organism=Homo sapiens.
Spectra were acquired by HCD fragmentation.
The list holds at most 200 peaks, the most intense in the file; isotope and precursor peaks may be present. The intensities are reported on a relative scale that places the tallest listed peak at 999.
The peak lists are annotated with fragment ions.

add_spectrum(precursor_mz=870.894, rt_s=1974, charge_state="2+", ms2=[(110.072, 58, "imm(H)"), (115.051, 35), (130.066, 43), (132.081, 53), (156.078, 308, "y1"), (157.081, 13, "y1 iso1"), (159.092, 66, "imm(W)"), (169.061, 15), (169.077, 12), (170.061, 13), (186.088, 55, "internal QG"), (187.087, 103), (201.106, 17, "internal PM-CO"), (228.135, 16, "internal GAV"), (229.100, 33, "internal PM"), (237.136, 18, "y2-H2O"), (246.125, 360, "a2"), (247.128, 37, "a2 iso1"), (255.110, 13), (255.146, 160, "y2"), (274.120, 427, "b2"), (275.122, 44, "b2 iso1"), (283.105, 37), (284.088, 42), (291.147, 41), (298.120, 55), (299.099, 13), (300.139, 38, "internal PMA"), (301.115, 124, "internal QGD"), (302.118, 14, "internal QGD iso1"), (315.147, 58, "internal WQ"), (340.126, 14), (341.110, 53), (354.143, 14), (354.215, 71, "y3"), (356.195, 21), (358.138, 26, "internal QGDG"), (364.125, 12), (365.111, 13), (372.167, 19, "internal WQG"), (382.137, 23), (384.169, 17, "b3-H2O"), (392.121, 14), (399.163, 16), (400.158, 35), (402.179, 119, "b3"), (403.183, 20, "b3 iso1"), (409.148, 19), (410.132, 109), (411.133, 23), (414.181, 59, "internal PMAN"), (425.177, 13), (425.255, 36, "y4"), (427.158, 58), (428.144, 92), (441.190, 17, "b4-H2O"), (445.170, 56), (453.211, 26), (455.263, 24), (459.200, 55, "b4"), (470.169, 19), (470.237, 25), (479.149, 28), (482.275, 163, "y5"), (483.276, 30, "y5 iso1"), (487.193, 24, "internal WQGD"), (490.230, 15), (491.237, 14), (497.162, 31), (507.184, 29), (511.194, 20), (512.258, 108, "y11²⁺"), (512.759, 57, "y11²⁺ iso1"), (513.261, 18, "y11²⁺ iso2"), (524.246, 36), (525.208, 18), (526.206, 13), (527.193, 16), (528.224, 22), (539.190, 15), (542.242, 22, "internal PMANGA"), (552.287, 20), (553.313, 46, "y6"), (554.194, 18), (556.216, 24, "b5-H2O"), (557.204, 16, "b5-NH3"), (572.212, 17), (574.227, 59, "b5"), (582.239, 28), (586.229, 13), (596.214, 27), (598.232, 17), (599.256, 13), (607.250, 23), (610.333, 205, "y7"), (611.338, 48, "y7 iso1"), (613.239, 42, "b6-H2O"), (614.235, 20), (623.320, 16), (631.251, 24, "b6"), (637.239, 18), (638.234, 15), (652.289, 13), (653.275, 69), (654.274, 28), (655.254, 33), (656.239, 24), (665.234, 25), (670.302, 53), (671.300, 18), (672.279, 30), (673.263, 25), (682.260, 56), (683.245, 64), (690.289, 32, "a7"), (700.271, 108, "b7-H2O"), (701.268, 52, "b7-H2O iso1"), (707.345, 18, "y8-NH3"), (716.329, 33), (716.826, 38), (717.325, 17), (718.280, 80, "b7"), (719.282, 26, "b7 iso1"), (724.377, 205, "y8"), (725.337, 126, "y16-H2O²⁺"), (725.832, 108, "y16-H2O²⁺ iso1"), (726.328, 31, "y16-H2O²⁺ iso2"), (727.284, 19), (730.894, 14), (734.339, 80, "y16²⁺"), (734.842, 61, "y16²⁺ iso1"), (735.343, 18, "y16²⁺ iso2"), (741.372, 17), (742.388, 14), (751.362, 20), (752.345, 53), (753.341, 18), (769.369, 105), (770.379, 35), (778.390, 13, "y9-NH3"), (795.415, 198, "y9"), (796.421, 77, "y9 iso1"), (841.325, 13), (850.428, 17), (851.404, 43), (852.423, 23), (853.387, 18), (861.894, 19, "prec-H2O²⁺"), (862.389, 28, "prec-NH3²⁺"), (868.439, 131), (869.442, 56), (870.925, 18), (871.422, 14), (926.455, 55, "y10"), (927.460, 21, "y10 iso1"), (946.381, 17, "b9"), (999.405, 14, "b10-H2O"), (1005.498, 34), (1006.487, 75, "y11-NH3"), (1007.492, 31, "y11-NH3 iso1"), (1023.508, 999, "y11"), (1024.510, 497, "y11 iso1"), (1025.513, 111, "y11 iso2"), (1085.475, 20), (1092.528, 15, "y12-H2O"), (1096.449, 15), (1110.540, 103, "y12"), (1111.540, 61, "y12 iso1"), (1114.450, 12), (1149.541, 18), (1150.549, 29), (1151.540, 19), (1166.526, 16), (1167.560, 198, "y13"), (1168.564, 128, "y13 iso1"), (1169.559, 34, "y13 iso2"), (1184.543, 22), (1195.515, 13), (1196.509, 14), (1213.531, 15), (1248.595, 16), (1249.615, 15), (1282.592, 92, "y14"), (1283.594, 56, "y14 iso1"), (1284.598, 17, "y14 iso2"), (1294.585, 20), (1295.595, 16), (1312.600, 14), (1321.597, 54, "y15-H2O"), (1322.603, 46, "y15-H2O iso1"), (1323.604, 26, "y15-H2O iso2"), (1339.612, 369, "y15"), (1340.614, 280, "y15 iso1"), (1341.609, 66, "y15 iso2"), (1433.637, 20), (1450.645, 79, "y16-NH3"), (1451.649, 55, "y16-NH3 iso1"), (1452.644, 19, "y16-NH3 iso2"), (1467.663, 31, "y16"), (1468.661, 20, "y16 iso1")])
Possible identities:
1. SWQGDGSPMANGAGAVVH | almost certain, 99%
Molecular formula: C73H109N23O25S
Share of listed intensity explained: 72%
Measured neutral mass: 1739.773 Da
Order not shown by the fragments: S1-W2